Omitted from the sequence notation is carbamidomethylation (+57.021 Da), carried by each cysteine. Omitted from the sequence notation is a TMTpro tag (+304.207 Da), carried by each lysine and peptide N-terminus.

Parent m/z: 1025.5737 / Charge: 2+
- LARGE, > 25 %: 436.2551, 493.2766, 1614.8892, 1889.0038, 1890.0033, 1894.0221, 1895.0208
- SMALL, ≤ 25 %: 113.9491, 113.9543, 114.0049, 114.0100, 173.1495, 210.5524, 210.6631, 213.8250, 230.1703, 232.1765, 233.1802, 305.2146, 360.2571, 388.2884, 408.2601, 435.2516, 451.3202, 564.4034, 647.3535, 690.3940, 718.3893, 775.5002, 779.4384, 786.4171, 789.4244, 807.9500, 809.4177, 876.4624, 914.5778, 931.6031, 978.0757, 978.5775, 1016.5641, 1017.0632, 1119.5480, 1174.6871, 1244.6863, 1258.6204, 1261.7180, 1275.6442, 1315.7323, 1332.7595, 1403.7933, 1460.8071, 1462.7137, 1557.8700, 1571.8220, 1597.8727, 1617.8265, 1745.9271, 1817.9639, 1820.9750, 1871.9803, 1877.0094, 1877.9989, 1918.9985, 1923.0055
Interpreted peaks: 451.3202: y1 +K, 564.4034: y2 +L, 775.5002: y4 +PN, 931.6031: y5 +R, 1174.6871: y8 +GGE, 1261.7180: y9 +S, 1332.7595: y10 +A, 1403.7933: y11 +A, 1460.8071: y12 +G, 1557.8700: y13 +P, 779.4384: y13 2+, 1614.8892: y14 +G, 807.9500: y14 2+, 436.2551: b1 +M, 493.2766: b2 +G, 647.3535: b4 +PG, 718.3893: b5 +A, 789.4244: b6 +A, 876.4624: b7 +S, 1119.5480: b10 +GGE, 1275.6442: b11 +R, 914.5778: y5-NH3, 1244.6863: y9-NH3, 1315.7323: y10-NH3, 1597.8727: y14-NH3, 1258.6204: b11-NH3, 408.2601: a1, 690.3940: a5, 1016.5641: p-H2O 2+, 1017.0632: p-NH3 2+, 305.2146: cleaved tag
Call: MGPGAASGGERPNLK
Match confidence: 99%
Calculated mass: 2049.1286 Da | Precursor mass error: +2.1 ppm | Explained intensity: 49% | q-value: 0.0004 | Precursor neutral mass: 2049.133 Da | Stretches of unproven order: G8-E10, P12-N13

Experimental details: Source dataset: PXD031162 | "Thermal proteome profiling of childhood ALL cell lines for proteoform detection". The sample was taken from Homo sapiens. Conditions of this sample: material: cells; health: childhood B cell precursor acute lymphoblastic leukemia; extract: soluble protein after heat treatment; fraction: 56. Digestion protease: trypsin. Measured on Q Exactive HF (HCD).